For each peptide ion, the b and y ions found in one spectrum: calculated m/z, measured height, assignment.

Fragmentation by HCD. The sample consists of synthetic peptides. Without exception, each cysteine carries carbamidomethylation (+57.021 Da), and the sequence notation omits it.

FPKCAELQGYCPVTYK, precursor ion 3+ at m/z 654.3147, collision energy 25
<peaks>
	147.113  50 (y(1))
	245.128  30 (b(2))
	304.176  40 (y(5)++)
	310.176  80 (y(2))
	367.171  90 (b(6)++)
	373.223  20 (b(3))
	384.191  130 (y(6)++)
	411.224  160 (y(3))
	423.713  200 (b(7)++)
	465.723  110 (y(7)++)
	487.742  340 (b(8)++)
	494.234  80 (y(8)++)
	516.253  120 (b(9)++)
	533.254  20 (b(4))
	558.263  150 (y(9)++)
	597.784  130 (b(10)++)
	604.291  50 (b(5))
	607.345  659 (y(5))
	614.805  60 (y(10)++)
	677.800  70 (b(11)++)
	733.334  300 (b(6))
	767.376  539 (y(6))
	775.860  20 (b(13)++)
	826.384  20 (b(14)++)
	846.418  300 (b(7))
	858.908  50 (y(14)++)
	907.434  70 (y(15)++)
	930.439  210 (y(7))
	974.476  140 (b(8))
	987.460  999 (y(8))
	1031.498  100 (b(9))
	1115.519  140 (y(9))
	1194.561  40 (b(10))
	1228.603  20 (y(10))
</peaks>

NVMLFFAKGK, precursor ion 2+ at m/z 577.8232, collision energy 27
<peaks>
	147.113  70 (y(1))
	204.134  100 (y(2))
	214.119  599 (b(2))
	332.229  40 (y(3))
	345.159  290 (b(3))
	403.266  60 (y(4))
	405.747  20 (y(7)++)
	458.243  80 (b(4))
	471.267  170 (y(8)++)
	520.802  70 (y(9)++)
	550.335  160 (y(5))
	605.312  40 (b(5))
	697.403  420 (y(6))
	752.380  20 (b(6))
	810.487  440 (y(7))
	941.528  999 (y(8))
	1008.534  20 (b(9))
</peaks>

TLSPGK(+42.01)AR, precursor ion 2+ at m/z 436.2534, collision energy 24
<peaks>
	215.139  460 (b(2))
	246.156  20 (y(2))
	285.672  420 (y(5)++)
	302.171  160 (b(3))
	329.188  420 (y(6)++)
	416.262  20 (y(3))
	473.283  110 (y(4))
	570.336  689 (y(5))
	657.368  999 (y(6))
</peaks>

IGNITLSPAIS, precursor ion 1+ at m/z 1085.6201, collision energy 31
<peaks>
	285.156  999 (b(3))
	387.224  939 (y(4))
	398.240  350 (b(4))
	474.256  470 (y(5))
	499.287  450 (b(5))
	612.372  370 (b(6))
	699.404  400 (b(7))
	867.493  320 (b(9))
</peaks>

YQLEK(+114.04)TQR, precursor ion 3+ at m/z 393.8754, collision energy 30
<peaks>
	175.119  300 (y(1))
	202.616  20 (y(3)++)
	292.129  609 (b(2))
	303.178  380 (y(2))
	323.685  60 (y(4)++)
	404.225  999 (y(3))
	444.749  100 (y(6)++)
	534.256  60 (b(4))
	646.363  300 (y(4))
	775.406  260 (y(5))
	888.490  20 (y(6))
</peaks>

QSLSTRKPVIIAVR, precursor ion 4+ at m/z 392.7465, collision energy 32
<peaks>
	175.119  360 (y(1))
	216.098  10 (b(2))
	229.658  30 (y(4)++)
	274.187  190 (y(2))
	345.224  999 (y(3))
	413.935  10 (y(11)+++)
	449.759  10 (b(8)++)
	458.309  829 (y(4))
	526.359  10 (y(9)++)
	571.393  270 (y(5))
	576.882  50 (y(10)++)
	612.377  10 (b(11)++)
	620.398  190 (y(11)++)
	673.363  40 (b(6))
	676.940  20 (y(12)++)
	767.514  40 (y(7))
	898.510  20 (b(8))
</peaks>

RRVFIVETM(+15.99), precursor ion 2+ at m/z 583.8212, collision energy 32
<peaks>
	166.053  470 (y(1))
	267.101  340 (y(2))
	280.177  40 (b(4)++)
	313.210  40 (b(2))
	336.719  100 (b(5)++)
	386.253  210 (b(6)++)
	396.144  30 (y(3))
	450.774  999 (b(7)++)
	495.212  20 (y(4))
	501.298  450 (b(8)++)
	559.346  30 (b(4))
	672.430  50 (b(5))
	771.499  70 (b(6))
	900.541  150 (b(7))
</peaks>

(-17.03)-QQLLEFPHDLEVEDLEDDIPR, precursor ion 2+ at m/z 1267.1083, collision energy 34
<peaks>
	175.119  210 (y(1))
	240.098  150 (b(2))
	272.172  320 (y(2))
	353.182  999 (b(3))
	385.256  609 (y(3))
	466.266  549 (b(4))
	500.283  410 (y(4))
	595.309  250 (b(5))
	615.310  140 (y(5))
	847.897  290 (y(14)++)
	857.436  450 (y(7))
	896.423  420 (y(15)++)
	969.958  190 (y(16)++)
	972.463  200 (y(8))
	1091.516  110 (b(9))
	1101.506  180 (y(9))
	1200.574  210 (y(10))
	1329.617  140 (y(11))
	1333.642  80 (b(11))
	1442.701  400 (y(12))
	1557.728  310 (y(13))
	1791.840  370 (y(15))
</peaks>

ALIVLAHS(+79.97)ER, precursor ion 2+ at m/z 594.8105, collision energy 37
<peaks>
	175.119  240 (y(1))
	185.128  999 (b(2))
	298.213  889 (b(3))
	304.162  280 (y(2))
	340.132  100 (y(5)++)
	396.674  110 (y(6)++)
	397.281  280 (b(4))
	446.208  70 (y(7)++)
	471.160  50 (y(3))
	502.750  40 (y(8)++)
	608.219  50 (y(4))
	679.256  140 (y(5))
	792.340  140 (y(6))
	891.408  120 (y(7))
	1004.492  50 (y(8))
</peaks>

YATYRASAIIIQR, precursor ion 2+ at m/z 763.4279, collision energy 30
<peaks>
	175.119  999 (y(1))
	235.108  240 (b(2))
	303.178  80 (y(2))
	336.155  100 (b(3))
	416.262  160 (y(3))
	529.346  170 (y(4))
	555.801  40 (b(10)++)
	595.854  70 (y(10)++)
	642.430  180 (y(5))
	655.320  180 (b(5))
	713.467  160 (y(6))
	800.499  280 (y(7))
	871.536  609 (y(8))
	884.426  140 (b(8))
	997.510  450 (b(9))
	1110.594  619 (b(10))
	1223.678  410 (b(11))
	1351.737  559 (b(12))
</peaks>

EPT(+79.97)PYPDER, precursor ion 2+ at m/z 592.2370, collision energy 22
<peaks>
	175.119  70 (y(1))
	304.162  250 (y(2))
	388.682  40 (y(6)++)
	408.117  50 (b(3))
	419.188  20 (y(3))
	479.189  20 (y(7)++)
	516.241  999 (y(4))
	527.716  30 (y(8)++)
	668.233  30 (b(5))
	679.305  60 (y(5))
	776.357  250 (y(6))
	880.312  90 (b(7))
</peaks>

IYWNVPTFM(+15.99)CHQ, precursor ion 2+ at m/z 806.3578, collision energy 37
<peaks>
	147.076  134 (y(1))
	277.155  426 (b(2))
	284.135  463 (y(2))
	444.166  329 (y(3))
	463.234  122 (b(3))
	468.689  73 (y(7)++)
	577.277  158 (b(4))
	591.201  134 (y(4))
	676.345  85 (b(5))
	738.270  134 (y(5))
	839.317  134 (y(6))
	936.370  999 (y(7))
	1149.482  49 (y(9))
</peaks>

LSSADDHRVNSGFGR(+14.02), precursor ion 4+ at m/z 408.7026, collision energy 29
<peaks>
	189.135  50 (y(1))
	201.123  70 (b(2))
	246.156  40 (y(2))
	348.521  70 (y(9)+++)
	386.864  110 (y(10)+++)
	393.224  60 (y(3))
	425.206  150 (y(11)+++)
	448.885  290 (y(12)+++)
	450.246  90 (y(4))
	453.749  190 (y(8)++)
	477.896  340 (y(13)+++)
	506.906  330 (y(14)+++)
	522.278  999 (y(9)++)
	537.278  70 (y(5))
	579.792  330 (y(10)++)
	637.305  609 (y(11)++)
	651.321  80 (y(6))
	672.824  629 (y(12)++)
	716.340  140 (y(13)++)
	750.389  50 (y(7))
</peaks>